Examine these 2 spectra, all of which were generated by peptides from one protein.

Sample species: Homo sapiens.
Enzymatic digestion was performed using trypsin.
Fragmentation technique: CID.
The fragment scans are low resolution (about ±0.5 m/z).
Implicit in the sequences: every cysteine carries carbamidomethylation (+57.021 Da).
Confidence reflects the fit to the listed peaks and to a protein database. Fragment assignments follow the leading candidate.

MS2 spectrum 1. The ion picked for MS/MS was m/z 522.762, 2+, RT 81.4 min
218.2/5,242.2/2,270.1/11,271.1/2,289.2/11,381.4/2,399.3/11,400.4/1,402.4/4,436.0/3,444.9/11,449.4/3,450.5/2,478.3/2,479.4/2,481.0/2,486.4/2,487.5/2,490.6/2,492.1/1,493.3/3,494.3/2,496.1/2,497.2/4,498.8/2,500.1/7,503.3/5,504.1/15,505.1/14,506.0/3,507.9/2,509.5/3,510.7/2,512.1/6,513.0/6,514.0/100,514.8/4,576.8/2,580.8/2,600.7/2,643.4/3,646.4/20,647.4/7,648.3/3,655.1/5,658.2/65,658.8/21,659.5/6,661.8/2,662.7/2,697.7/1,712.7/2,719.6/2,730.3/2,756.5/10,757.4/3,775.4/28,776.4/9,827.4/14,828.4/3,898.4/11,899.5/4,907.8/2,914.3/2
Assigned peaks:
- y2, 218.2
- y3, 289.2
- y4, 402.4
- y6, 646.4
- y7, 775.4
- y8^2, 444.9
- b2, 270.1
- b3, 399.3
- b6, 756.5
- b7, 827.4
- b8, 898.4
- parent-18^2, 514.0
- b3 M+1, 400.4
- y6 M+1, 647.4
- y7 M+1, 776.4
- b7 M+1, 828.4
- b8 M+1, 899.5
Sequences that fit: {"[Formyl]-QLEEDIAAK": 0.90}

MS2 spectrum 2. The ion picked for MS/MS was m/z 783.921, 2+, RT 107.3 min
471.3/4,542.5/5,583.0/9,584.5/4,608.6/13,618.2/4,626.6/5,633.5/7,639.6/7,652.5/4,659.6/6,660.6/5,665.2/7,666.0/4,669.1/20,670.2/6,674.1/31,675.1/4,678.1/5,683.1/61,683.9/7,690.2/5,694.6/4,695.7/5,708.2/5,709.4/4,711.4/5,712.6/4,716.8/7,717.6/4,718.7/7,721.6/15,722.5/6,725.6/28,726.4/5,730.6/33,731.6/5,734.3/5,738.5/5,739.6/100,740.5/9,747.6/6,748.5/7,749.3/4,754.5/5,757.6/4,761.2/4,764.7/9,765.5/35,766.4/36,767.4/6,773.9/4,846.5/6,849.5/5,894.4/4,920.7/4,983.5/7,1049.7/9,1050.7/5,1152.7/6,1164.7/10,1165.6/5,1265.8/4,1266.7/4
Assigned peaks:
- y8, 846.5
- y9, 983.5
- b4, 471.3
- b5, 584.5
- b6, 721.6
- b7, 849.5
- b8, 920.7
- b9, 1049.7
- b10, 1164.7
- b10^2, 583.0
- b12^2, 683.1
- b13^2, 739.6
- y12-18^2, 669.1
- y13-18^2, 725.6
- b6 M+1, 722.5
- b9 M+1, 1050.7
- b10 M+1, 1165.6
Sequences that fit: {"VLEELHKAEDSLLA": 0.99}

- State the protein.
  Isoform 6 of Tropomyosin alpha-1 chain (TPM1, P09493-6).

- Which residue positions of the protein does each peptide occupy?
  QLEEDIAAK (38-46), VLEELHKAEDSLLA (60-73).

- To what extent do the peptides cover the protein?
  Residues covered: 23; residues in the protein: 284; coverage: 8%.